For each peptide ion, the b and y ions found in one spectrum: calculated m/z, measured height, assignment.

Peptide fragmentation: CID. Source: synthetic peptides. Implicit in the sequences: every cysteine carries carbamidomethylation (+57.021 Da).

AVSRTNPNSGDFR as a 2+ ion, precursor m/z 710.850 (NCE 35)
#1 322.187	57.0 "y2+"
#2 414.246	1.0 "b4+"
#3 581.268	1.0 "y5+"
#4 629.337	4.0 "b6+"
#5 695.311	1.0 "y6+"
#6 792.363	5.0 "y7+"
#7 840.432	2.0 "b8+"
#8 906.406	2.0 "y8+"
#9 927.464	1.0 "b9+"
#10 1007.454	3.0 "y9+"
#11 1099.513	100.0 "b11+"
#12 1246.581	2.0 "b12+"

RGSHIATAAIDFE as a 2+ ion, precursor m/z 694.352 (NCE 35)
#1 295.129	8.0 "y2+"
#2 311.675	1.0 "b6++"
#3 362.198	2.0 "b7++"
#4 397.717	7.0 "b8++"
#5 410.156	5.0 "y3+"
#6 433.236	26.0 "b9++"
#7 438.221	3.0 "b4+"
#8 489.778	13.0 "b10++"
#9 523.240	6.0 "y4+"
#10 544.275	3.0 "y10++"
#11 547.291	100.0 "b11++"
#12 551.305	11.0 "b5+"
#13 587.791	2.0 "y11++"
#14 594.277	5.0 "y5+"
#15 620.825	31.0 "b12++"
#16 622.342	10.0 "b6+"
#17 665.314	5.0 "y6+"
#18 723.390	9.0 "b7+"
#19 766.362	4.0 "y7+"
#20 794.427	13.0 "b8+"
#21 837.399	5.0 "y8+"
#22 865.464	17.0 "b9+"
#23 950.483	2.0 "y9+"
#24 978.548	27.0 "b10+"
#25 1093.575	18.0 "b11+"

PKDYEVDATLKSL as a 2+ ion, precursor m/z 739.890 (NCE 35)
#1 219.134	1.0 "y2+"
#2 226.155	7.0 "b2+"
#3 341.182	11.0 "b3+"
#4 347.229	16.0 "y3+"
#5 460.313	8.0 "y4+"
#6 504.245	8.0 "b4+"
#7 510.238	2.0 "b9++"
#8 561.361	10.0 "y5+"
#9 566.780	3.0 "b10++"
#10 627.317	1.0 "y11++"
#11 630.827	78.0 "b11++"
#12 632.398	34.0 "y6+"
#13 633.288	29.0 "b5+"
#14 674.343	95.0 "b12++"
#15 691.364	17.0 "y12++"
#16 732.356	12.0 "b6+"
#17 747.425	17.0 "y7+"
#18 846.493	23.0 "y8+"
#19 847.383	55.0 "b7+"
#20 918.420	21.0 "b8+"
#21 975.536	14.0 "y9+"
#22 1019.468	31.0 "b9+"
#23 1132.552	100.0 "b10+"
#24 1138.599	21.0 "y10+"
#25 1253.626	46.0 "y11+"
#26 1260.647	9.0 "b11+"
#27 1381.721	2.0 "y12+"

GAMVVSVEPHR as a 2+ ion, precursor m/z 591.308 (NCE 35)
#1 175.119	2.0 "y1+"
#2 260.106	15.0 "b3+"
#3 312.178	1.0 "y2+"
#4 359.175	32.0 "b4+"
#5 409.231	50.0 "y3+"
#6 412.225	4.0 "y7++"
#7 458.243	24.0 "b5+"
#8 461.759	13.0 "y8++"
#9 527.279	29.0 "y9++"
#10 538.273	48.0 "y4+"
#11 545.275	15.0 "b6+"
#12 562.798	3.0 "y10++"
#13 637.342	27.0 "y5+"
#14 644.344	6.0 "b7+"
#15 724.374	100.0 "y6+"
#16 773.386	11.0 "b8+"
#17 823.442	82.0 "y7+"
#18 922.510	8.0 "y8+"
#19 1007.498	7.0 "b10+"

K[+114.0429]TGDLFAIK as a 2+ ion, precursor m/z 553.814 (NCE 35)
#1 260.197	14.0 "y2+"
#2 331.234	15.0 "y3+"
#3 344.193	23.0 "b2+"
#4 382.221	1.0 "y7++"
#5 388.701	2.0 "b6++"
#6 401.214	3.0 "b3+"
#7 424.219	3.0 "b7++"
#8 478.302	13.0 "y4+"
#9 480.761	2.0 "b8++"
#10 516.241	21.0 "b4+"
#11 591.386	21.0 "y5+"
#12 629.325	9.0 "b5+"
#13 706.413	6.0 "y6+"
#14 763.435	100.0 "y7+"
#15 776.394	16.0 "b6+"
#16 847.431	31.0 "b7+"
#17 864.483	16.0 "y8+"
#18 960.515	30.0 "b8+"

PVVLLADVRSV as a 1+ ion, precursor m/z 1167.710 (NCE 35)
#1 361.219	8.1 "y3+"
#2 409.281	6.5 "b4+"
#3 460.288	100.0 "y4+"
#4 522.365	9.7 "b5+"
#5 575.315	6.5 "y5+"
#6 593.402	6.5 "b6+"
#7 646.352	1.6 "y6+"
#8 708.429	19.4 "b7+"
#9 759.436	3.2 "y7+"
#10 807.497	6.5 "b8+"
#11 872.520	4.8 "y8+"
#12 963.599	40.3 "b9+"
#13 971.588	1.6 "y9+"
#14 1050.631	37.1 "b10+"
#15 1070.657	3.2 "y10+"

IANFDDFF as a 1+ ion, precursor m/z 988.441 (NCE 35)
#1 299.171	2.0 "b3+"
#2 446.240	5.1 "b4+"
#3 543.209	2.0 "y4+"
#4 561.267	14.3 "b5+"
#5 676.294	30.6 "b6+"
#6 690.277	11.2 "y5+"
#7 804.320	19.4 "y6+"
#8 823.362	100.0 "b7+"
#9 875.357	7.1 "y7+"

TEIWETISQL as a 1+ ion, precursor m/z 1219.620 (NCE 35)
#1 530.261	7.7 "b4+"
#2 561.324	20.5 "y5+"
#3 659.304	35.9 "b5+"
#4 690.367	7.7 "y6+"
#5 760.351	41.0 "b6+"
#6 873.435	100.0 "b7+"
#7 876.446	17.9 "y7+"
#8 960.467	20.5 "b8+"
#9 989.530	5.1 "y8+"
#10 1088.526	87.2 "b9+"

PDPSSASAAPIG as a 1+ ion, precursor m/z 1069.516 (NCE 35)
#1 397.172	2.0 "b4+"
#2 555.241	5.0 "b6+"
#3 642.273	4.0 "b7+"
#4 713.310	13.0 "b8+"
#5 784.347	100.0 "b9+"
#6 857.436	18.0 "y10+"
#7 881.400	4.0 "b10+"
#8 994.484	24.0 "b11+"

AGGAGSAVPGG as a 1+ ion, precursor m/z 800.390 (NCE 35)
#1 314.146	2.5 "b5+"
#2 329.182	1.3 "y4+"
#3 472.215	7.6 "b7+"
#4 571.283	100.0 "b8+"
#5 668.336	2.5 "b9+"
#6 725.358	3.8 "b10+"